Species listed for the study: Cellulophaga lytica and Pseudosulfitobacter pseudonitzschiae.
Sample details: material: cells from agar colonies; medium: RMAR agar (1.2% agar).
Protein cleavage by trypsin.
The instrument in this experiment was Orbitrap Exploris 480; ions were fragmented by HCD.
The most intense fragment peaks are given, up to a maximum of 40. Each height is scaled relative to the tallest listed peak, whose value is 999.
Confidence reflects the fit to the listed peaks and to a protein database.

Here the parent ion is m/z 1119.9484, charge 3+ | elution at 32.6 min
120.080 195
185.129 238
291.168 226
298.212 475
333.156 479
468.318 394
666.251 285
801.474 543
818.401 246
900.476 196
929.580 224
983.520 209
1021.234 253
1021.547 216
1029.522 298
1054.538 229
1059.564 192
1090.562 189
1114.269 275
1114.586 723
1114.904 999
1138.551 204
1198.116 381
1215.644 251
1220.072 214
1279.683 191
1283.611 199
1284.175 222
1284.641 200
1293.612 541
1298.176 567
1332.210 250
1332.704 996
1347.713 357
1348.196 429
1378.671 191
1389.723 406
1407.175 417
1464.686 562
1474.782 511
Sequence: IALLGINPHSGDNGVIGKEDDTVLKPTITELK (confidence 0.60)
Neutral mass: 3356.823 Da
Matched peaks:
120.080 195 n/a
185.129 238 b2
291.168 226 n/a
298.212 475 b3
333.156 479 n/a
468.318 394 b5
666.251 285 n/a
801.474 543 y7
818.401 246 n/a
900.476 196 n/a
929.580 224 y8
983.520 209 n/a
1021.234 253 n/a
1021.547 216 n/a
1029.522 298 n/a
1054.538 229 n/a
1059.564 192 n/a
1090.562 189 n/a
1114.269 275 p-17(3+)
1114.586 723 n/a
1114.904 999 n/a
1138.551 204 n/a
1198.116 381 n/a
1215.644 251 n/a
1220.072 214 n/a
1279.683 191 n/a
1283.611 199 n/a
1284.175 222 n/a
1284.641 200 n/a
1293.612 541 n/a
1298.176 567 n/a
1332.210 250 y25(2+)
1332.704 996 n/a
1347.713 357 n/a
1348.196 429 n/a
1378.671 191 n/a
1389.723 406 n/a
1407.175 417 n/a
1464.686 562 n/a
1474.782 511 n/a